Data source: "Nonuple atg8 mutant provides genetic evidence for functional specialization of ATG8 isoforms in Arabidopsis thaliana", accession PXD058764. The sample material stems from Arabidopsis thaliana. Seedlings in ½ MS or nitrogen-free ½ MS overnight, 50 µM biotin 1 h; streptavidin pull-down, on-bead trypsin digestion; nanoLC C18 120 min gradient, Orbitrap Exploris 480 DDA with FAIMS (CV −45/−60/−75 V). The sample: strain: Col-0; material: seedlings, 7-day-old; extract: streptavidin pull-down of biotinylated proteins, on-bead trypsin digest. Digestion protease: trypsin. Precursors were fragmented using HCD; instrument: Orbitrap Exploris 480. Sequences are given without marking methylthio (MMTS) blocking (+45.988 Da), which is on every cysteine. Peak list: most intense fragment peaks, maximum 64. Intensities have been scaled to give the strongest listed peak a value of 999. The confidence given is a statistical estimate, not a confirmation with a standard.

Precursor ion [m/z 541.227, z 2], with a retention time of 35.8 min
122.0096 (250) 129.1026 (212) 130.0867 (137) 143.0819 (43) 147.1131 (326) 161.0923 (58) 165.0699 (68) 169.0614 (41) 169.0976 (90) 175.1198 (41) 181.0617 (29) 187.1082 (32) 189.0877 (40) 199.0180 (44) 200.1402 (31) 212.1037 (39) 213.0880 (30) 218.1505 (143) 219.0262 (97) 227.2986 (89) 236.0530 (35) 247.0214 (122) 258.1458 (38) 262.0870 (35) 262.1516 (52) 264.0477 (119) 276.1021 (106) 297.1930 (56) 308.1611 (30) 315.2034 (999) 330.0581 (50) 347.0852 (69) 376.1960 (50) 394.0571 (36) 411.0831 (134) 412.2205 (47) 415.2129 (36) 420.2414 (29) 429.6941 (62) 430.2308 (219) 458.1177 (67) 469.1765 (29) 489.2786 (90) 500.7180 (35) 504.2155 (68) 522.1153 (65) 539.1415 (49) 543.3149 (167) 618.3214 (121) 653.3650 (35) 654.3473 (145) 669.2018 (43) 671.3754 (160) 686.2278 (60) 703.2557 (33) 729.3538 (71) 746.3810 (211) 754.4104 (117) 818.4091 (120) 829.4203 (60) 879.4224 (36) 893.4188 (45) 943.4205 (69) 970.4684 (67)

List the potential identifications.
CNM[+15.9949]QIDPAK (99%)

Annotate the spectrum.
y3 = 315.2034, y1 = 147.1131, a1 = 122.0096, y4 = 430.2308, y1-H2O = 129.1026, y5 = 543.3149, y6 = 671.3754, y6-NH3 = 654.3473, y2 = 218.1505, y1-NH3 = 130.0867, b3 = 411.0831, b2-NH3 = 247.0214, y7 = 818.4091, b2 = 264.0477, y7-CH4SO = 754.4104, int(M[+15.9949]Q) = 276.1021, int(PA) = 169.0976, b3-CH4SO = 347.0852, int(M[+15.9949]QID) = 504.2155, b4-NH3 = 522.1153, y3-H2O = 297.1930, b4 = 539.1415, y4-H2O = 412.2205, b3-NH3 = 394.0571, a2 = 236.0530, y6-H2O = 653.3650, int(NM[+15.9949]) = 262.0870, b6-CH4SO = 703.2557, y2-H2O = 200.1402, int(DP) = 213.0880

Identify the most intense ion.
The ion at m/z 315.2034 is y3, corresponding to the last 3 residues (PAK), charge 1+.

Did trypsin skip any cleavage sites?
It has none.